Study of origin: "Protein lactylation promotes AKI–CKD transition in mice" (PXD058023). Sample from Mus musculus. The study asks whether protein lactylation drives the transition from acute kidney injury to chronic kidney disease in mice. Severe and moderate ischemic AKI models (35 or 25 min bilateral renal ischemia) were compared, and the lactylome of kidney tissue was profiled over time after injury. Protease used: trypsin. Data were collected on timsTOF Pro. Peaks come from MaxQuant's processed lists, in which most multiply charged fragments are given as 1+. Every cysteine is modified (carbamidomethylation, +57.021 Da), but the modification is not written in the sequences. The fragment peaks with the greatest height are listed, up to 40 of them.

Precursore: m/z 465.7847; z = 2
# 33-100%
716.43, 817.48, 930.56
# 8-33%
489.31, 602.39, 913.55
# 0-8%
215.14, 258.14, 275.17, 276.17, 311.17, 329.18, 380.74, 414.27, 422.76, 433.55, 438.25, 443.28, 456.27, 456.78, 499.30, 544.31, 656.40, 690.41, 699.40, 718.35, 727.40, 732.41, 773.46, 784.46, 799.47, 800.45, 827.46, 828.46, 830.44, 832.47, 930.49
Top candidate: ITNLK[hydroxyisobutyryl]QK
How sure: 90%
Chemical formula: C41H75N11O13
Monoisotopic mass: 929.5546 Da
Precursor mass error: +0.3 ppm
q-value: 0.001
Source protein: Fibrinogen gamma chain (Fgg, Q8VCM7)
Protein's organism: Mus musculus
Precursor neutral mass: 929.555 Da
Stretches of unproven order: none
Peaks accounted for:
ion	m/z
y_5+	716.43
y_6+	817.48
precursor+	930.56
y_4+	602.39
y_3+	489.31
precursor-H2O++	456.78
y_6-NH3+	800.45
b_5+	656.40
y_5-NH3+	699.40
y_6-H2O+	799.47
b_3+	329.18
b_2+	215.14
b_6+	784.46
y_2-NH3+	258.14
y_2+	275.17
b_3-H2O+	311.17